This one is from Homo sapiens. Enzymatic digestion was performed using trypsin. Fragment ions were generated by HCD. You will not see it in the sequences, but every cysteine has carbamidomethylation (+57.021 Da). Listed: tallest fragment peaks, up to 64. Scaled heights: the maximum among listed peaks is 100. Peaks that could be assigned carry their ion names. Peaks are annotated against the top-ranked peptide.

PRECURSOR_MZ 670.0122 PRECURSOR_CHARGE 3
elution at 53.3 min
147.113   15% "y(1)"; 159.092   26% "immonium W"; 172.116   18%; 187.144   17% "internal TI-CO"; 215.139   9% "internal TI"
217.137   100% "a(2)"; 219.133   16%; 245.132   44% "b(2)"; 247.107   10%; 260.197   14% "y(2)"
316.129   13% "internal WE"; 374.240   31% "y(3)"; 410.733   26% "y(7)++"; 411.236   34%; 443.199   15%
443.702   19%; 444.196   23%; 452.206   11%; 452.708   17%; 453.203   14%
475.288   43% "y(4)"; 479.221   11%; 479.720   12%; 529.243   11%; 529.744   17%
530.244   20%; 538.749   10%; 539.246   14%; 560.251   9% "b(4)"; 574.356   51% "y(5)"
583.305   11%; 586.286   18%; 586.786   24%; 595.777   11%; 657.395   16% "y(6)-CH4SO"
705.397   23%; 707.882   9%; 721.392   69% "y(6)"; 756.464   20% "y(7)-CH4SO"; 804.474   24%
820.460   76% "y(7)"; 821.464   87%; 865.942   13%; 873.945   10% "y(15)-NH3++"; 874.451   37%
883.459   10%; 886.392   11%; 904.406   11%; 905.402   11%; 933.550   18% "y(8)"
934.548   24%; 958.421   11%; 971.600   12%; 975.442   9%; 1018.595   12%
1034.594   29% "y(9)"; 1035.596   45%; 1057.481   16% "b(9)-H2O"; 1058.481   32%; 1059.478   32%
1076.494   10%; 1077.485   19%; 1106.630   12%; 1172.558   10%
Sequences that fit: {"MIWEQNTATIVM(ox)VTNLK": 0.99}
Formula: C88H146N22O27S2 | Error: -1.1 ppm | Intensity explained: 45% | Bonds covered: 11 of 16 | Protein: Receptor-type tyrosine-protein phosphatase alpha (PTPRA, P18433) | Protein positions: 327-343 | Protein's organism: Homo sapiens | Measured neutral mass: 2007.015 Da | Residues whose order the peaks leave open: M1-I2, W3-E4, Q5-A8